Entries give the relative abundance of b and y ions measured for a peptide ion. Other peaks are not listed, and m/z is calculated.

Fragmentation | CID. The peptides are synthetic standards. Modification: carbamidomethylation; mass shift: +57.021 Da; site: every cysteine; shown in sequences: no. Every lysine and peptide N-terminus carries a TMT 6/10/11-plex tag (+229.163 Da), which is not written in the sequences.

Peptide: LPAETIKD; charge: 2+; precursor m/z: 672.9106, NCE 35
343.25 ... 350 = b1
491.30 ... 70 = y2
501.79 ... 30 = y7(2+)
511.34 ... 20 = b3
604.39 ... 40 = y3
606.39 ... 230 = b7(2+)
640.39 ... 579 = b4
705.43 ... 90 = y4
741.43 ... 20 = b5
834.48 ... 30 = y5
854.52 ... 30 = b6
905.51 ... 30 = y6
1002.57 ... 999 = y7

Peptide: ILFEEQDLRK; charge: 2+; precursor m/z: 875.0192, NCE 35
343.25 ... 90 = b1
376.28 ... 120 = y1
456.34 ... 100 = b2
509.30 ... 20 = y6(2+)
532.38 ... 30 = y2
603.41 ... 110 = b3
645.46 ... 999 = y3
647.35 ... 50 = y8(2+)
687.38 ... 70 = b9(2+)
703.90 ... 30 = y9(2+)
732.45 ... 160 = b4
760.49 ... 50 = y4
888.55 ... 40 = y5
989.55 ... 30 = b6
1017.59 ... 130 = y6
1104.58 ... 869 = b7
1146.63 ... 100 = y7
1217.66 ... 20 = b8
1293.70 ... 110 = y8
1373.76 ... 90 = b9
1406.78 ... 170 = y9

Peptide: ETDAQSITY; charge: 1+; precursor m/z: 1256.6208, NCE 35
359.21 ... 49 = b1
460.26 ... 65 = b2
575.29 ... 999 = b3
646.32 ... 279 = b4
774.38 ... 606 = b5
861.42 ... 672 = b6
974.50 ... 508 = b7
1075.55 ... 279 = b8

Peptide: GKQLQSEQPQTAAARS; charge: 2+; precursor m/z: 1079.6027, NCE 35
333.19 ... 20 = y3
404.23 ... 70 = y4
475.26 ... 90 = y5
573.28 ... 20 = y11(2+)
576.31 ... 80 = y6
644.45 ... 270 = b2
679.40 ... 420 = b8(2+)
693.85 ... 10 = y13(2+)
704.37 ... 60 = y7
727.92 ... 80 = b9(2+)
757.88 ... 50 = y14(2+)
772.51 ... 370 = b3
791.95 ... 130 = b10(2+)
801.42 ... 979 = y8
842.48 ... 130 = b11(2+)
877.99 ... 230 = b12(2+)
885.59 ... 340 = b4
913.51 ... 250 = b13(2+)
929.48 ... 849 = y9
936.51 ... 250 = y15(2+)
949.03 ... 200 = b14(2+)
1013.65 ... 589 = b5
1027.08 ... 599 = b15(2+)
1058.52 ... 120 = y10
1100.68 ... 170 = b6
1145.55 ... 500 = y11
1229.73 ... 939 = b7
1273.61 ... 260 = y12
1357.78 ... 999 = b8
1386.70 ... 200 = y13
1454.84 ... 30 = b9
1514.76 ... 150 = y14
1582.90 ... 110 = b10
1683.94 ... 80 = b11
1754.98 ... 60 = b12
1826.02 ... 30 = b13
1872.01 ... 20 = y15
1897.05 ... 20 = b14

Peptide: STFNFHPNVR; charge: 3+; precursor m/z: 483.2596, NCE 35
175.12 ... 205 = y1
194.62 ... 13 = y3(2+)
243.15 ... 51 = y4(2+)
274.19 ... 90 = y2
311.67 ... 320 = y5(2+)
385.21 ... 77 = y6(2+)
388.23 ... 90 = y3
418.25 ... 102 = b2
442.23 ... 38 = y7(2+)
485.28 ... 38 = y4
515.76 ... 26 = y8(2+)
530.77 ... 13 = b7(2+)
565.32 ... 128 = b3
566.29 ... 38 = y9(2+)
587.80 ... 90 = b8(2+)
622.34 ... 307 = y5
637.33 ... 243 = b9(2+)
679.36 ... 500 = b4
769.41 ... 38 = y6
826.43 ... 999 = b5
883.45 ... 13 = y7
963.49 ... 38 = b6

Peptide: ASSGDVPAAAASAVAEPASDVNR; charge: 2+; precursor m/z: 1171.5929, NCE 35
388.23 ... 90 = y3
475.27 ... 30 = b3
503.26 ... 20 = y4
532.29 ... 30 = b4
590.29 ... 20 = y5
647.32 ... 999 = b5
661.33 ... 10 = y6
746.39 ... 420 = b6
758.38 ... 599 = y7
843.44 ... 20 = b7
887.42 ... 100 = y8
914.48 ... 70 = b8
958.46 ... 220 = y9
985.52 ... 120 = b9
1056.55 ... 150 = b10
1057.53 ... 130 = y10
1127.59 ... 130 = b11
1128.56 ... 130 = y11
1214.62 ... 50 = b12
1215.60 ... 140 = y12
1285.66 ... 110 = b13
1286.63 ... 150 = y13
1357.67 ... 140 = y14
1384.73 ... 250 = b14
1428.71 ... 70 = y15
1455.76 ... 170 = b15
1499.74 ... 40 = y16
1584.81 ... 390 = b16
1596.80 ... 919 = y17
1695.87 ... 639 = y18
1752.90 ... 20 = b18
1810.89 ... 20 = y19
1839.93 ... 20 = b19
1867.91 ... 40 = y20
1954.95 ... 130 = y21

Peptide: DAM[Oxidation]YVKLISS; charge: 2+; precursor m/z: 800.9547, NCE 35
345.20 ... 150 = b1
416.23 ... 50 = b2
563.27 ... 30 = b3
591.83 ... 160 = b6(2+)
628.86 ... 30 = y9(2+)
648.38 ... 310 = b7(2+)
704.92 ... 999 = b8(2+)
726.33 ... 90 = b4
748.43 ... 390 = b9(2+)
776.51 ... 180 = y5
825.40 ... 40 = b5
875.58 ... 40 = y6
1038.64 ... 60 = y7
1256.71 ... 60 = y9

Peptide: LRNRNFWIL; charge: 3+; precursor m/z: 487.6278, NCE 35
245.19 ... 88 = y2
250.18 ... 29 = b2(2+)
385.25 ... 147 = b4(2+)
431.27 ... 88 = y3
442.27 ... 88 = b5(2+)
499.36 ... 59 = b2
515.81 ... 176 = b6(2+)
578.33 ... 118 = y4
608.85 ... 999 = b7(2+)
665.39 ... 617 = b8(2+)

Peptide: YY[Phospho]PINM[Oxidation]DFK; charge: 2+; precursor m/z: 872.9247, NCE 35
376.28 ... 280 = y1
393.23 ... 130 = b1
523.34 ... 999 = y2
636.26 ... 330 = b2
638.37 ... 80 = y3
676.81 ... 20 = y8(2+)
733.32 ... 10 = b3
785.41 ... 80 = y4
846.40 ... 130 = b4
899.45 ... 60 = y5
960.44 ... 120 = b5
1012.53 ... 20 = y6
1107.48 ... 30 = b6
1109.59 ... 280 = y7
1222.51 ... 529 = b7
1352.62 ... 70 = y8
1369.57 ... 90 = b8

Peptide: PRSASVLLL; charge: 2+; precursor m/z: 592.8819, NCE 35
245.19 ... 50 = y2
364.72 ... 20 = b5(2+)
414.25 ... 170 = b6(2+)
457.34 ... 100 = y4
470.79 ... 999 = b7(2+)
483.32 ... 10 = b2
527.33 ... 979 = b8(2+)
570.36 ... 90 = b3
728.43 ... 10 = b5
827.49 ... 130 = b6
940.58 ... 310 = b7
1053.66 ... 30 = b8

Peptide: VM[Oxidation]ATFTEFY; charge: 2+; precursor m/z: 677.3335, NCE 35
329.15 ... 312 = y2
458.19 ... 125 = y3
476.27 ... 16 = b2
547.31 ... 47 = b3
559.24 ... 187 = y4
648.36 ... 375 = b4
706.31 ... 31 = y5
795.43 ... 140 = b5
807.36 ... 16 = y6
878.39 ... 31 = y7
896.47 ... 140 = b6
1025.43 ... 999 = y8
1172.59 ... 62 = b8

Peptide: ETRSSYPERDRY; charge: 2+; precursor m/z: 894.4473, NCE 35
338.18 ... 90 = y2
359.21 ... 20 = b1
418.21 ... 10 = y6(2+)
453.21 ... 20 = y3
609.31 ... 20 = y4
616.36 ... 40 = b3
664.82 ... 20 = y10(2+)
668.35 ... 40 = b9(2+)
715.34 ... 50 = y11(2+)
725.86 ... 110 = b10(2+)
738.35 ... 20 = y5
803.91 ... 999 = b11(2+)
835.41 ... 40 = y6
953.49 ... 10 = b6
1050.54 ... 10 = b7
1172.53 ... 10 = y9
1179.58 ... 80 = b8
1335.69 ... 30 = b9
1429.68 ... 10 = y11
1450.71 ... 90 = b10

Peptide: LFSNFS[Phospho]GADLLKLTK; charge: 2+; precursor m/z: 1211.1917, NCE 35
343.25 ... 20 = b1
376.28 ... 100 = y1
477.32 ... 110 = y2
490.32 ... 140 = b2
577.35 ... 20 = b3
590.41 ... 150 = y3
644.93 ... 20 = y7(2+)
691.40 ... 30 = b4
708.96 ... 20 = y9(2+)
792.46 ... 70 = y10(2+)
838.47 ... 70 = b5
866.00 ... 10 = y11(2+)
916.49 ... 20 = b12(2+)
923.02 ... 60 = y12(2+)
947.67 ... 260 = y4
966.53 ... 50 = y13(2+)
973.03 ... 50 = b13(2+)
1005.46 ... 80 = b6
1023.56 ... 150 = b14(2+)
1040.07 ... 60 = y14(2+)
1060.75 ... 140 = y5
1062.49 ... 40 = b7
1133.52 ... 170 = b8
1173.83 ... 999 = y6
1248.55 ... 270 = b9
1288.86 ... 160 = y7
1359.90 ... 90 = y8
1361.63 ... 30 = b10
1416.92 ... 190 = y9
1474.72 ... 50 = b11
1583.92 ... 10 = y10
1831.98 ... 40 = b12
1932.06 ... 20 = y13
1945.06 ... 30 = b13